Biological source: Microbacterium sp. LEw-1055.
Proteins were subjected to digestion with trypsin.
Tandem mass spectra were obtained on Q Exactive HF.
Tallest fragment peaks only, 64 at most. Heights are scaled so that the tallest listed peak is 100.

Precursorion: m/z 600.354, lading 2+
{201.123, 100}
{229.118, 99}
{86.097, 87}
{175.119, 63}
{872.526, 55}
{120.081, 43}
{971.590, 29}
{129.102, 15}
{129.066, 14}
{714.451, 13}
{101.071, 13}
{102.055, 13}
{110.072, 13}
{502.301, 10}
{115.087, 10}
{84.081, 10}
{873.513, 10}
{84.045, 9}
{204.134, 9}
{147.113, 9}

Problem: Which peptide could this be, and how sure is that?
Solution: VEVGTIVVLDR - 0.99

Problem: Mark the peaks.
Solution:
ion	m/z
imm E-H2O	84.045
imm L/I	86.097
imm E	102.055
y1	175.119
a2	201.123
b2	229.118
y4	502.301
y6	714.451
y8	872.526
y9	971.590

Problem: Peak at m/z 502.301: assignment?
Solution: m/z 502.301 is identified as y4, representing the last 4 residues (VLDR), charge 1+.